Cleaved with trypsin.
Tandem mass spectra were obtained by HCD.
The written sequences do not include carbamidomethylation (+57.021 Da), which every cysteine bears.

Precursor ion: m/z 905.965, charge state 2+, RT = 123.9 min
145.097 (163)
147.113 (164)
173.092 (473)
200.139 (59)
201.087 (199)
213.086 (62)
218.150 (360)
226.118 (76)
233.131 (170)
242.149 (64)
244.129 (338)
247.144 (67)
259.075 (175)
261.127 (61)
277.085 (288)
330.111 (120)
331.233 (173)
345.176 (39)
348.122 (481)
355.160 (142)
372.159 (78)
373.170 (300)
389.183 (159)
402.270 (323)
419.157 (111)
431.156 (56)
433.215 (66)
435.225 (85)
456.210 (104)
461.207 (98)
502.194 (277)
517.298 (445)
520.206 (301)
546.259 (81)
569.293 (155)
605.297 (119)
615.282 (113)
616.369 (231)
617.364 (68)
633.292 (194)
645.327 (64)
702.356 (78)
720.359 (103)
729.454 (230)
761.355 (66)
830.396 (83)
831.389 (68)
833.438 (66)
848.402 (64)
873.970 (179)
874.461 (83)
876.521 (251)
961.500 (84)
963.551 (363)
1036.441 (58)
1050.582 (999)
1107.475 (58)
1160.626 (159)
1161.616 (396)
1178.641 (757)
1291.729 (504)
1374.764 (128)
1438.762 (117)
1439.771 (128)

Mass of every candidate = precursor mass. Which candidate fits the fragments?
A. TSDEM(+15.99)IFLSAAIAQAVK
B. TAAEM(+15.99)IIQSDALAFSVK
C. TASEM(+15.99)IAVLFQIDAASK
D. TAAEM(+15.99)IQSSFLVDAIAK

D

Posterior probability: 0.99
Peak labels: a2 (145.097), y1 (147.113), b2 (173.092), y2-H2O (200.139), int. AE (201.087), y2 (218.150), b3-H2O (226.118), int. M(+15.99)I-CO (233.131), int. IQ (242.149), b3 (244.129), int. EM(+15.99)-H2O (259.075), int. M(+15.99)I (261.127), int. EM(+15.99) (277.085), int. AEM(+15.99)-H2O (330.111), y3 (331.233), a4 (345.176), int. AEM(+15.99) (348.122), b4-H2O (355.160), b4 (373.170), int. M(+15.99)IQ (389.183), y4 (402.270), int. AAEM(+15.99) (419.157), int. SSFL (435.225), b5-CH4SO (456.210), int. AEM(+15.99)I (461.207), b5-H2O (502.194), y5 (517.298), b5 (520.206), b6-CH4SO (569.293), a6 (605.297), b6-H2O (615.282), y6 (616.369), b6 (633.292), y7 (729.454), b7 (761.355), parent-CH4SO++ (873.970), y8 (876.521), y9 (963.551), y10 (1050.582), y11-H2O (1160.626), y11-NH3 (1161.616), y11 (1178.641), y12 (1291.729), y13-CH4SO (1374.764), y13 (1438.762), y13 M+1 (1439.771)